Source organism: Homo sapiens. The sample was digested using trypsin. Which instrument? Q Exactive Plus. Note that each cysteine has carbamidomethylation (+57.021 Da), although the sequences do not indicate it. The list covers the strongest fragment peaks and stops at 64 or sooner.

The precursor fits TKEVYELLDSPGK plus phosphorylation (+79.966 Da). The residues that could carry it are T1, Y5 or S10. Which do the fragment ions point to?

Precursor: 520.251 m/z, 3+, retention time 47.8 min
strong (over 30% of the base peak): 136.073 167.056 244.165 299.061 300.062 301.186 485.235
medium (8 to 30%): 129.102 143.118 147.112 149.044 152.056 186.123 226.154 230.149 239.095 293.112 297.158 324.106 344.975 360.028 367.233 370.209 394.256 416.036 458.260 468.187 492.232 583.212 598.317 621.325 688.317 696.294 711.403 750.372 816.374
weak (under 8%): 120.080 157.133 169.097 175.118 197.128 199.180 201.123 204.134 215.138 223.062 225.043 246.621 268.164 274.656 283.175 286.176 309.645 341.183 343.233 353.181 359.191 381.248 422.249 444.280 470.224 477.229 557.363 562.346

The site of modification is S10; the peptide is TKEVYELLDS(ph)PGK. ion(s): y5 at 583.212, y6 at 696.294 and b6 at 750.372 | fits: S10 | does not fit: Y5. The evidence from y5 at 583.212, y6 at 696.294 and b6 at 750.372 fits S10 and not T1.

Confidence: almost certain, 99%
Ions assigned: 129.10 = y1-18; 136.07 = Imm-Y; 147.11 = y1; 186.12 = y2-18; 204.13 = y2; 230.15 = b2; 283.18 = y3-18; 301.19 = y3; 341.18 = b3-18; 359.19 = b3; 370.21 = y4-98; 458.26 = b4; 468.19 = y4; 485.24 = y5-98; 583.21 = y5; 598.32 = y6-98; 621.33 = b5; 696.29 = y6; 711.40 = y7-98; 750.37 = b6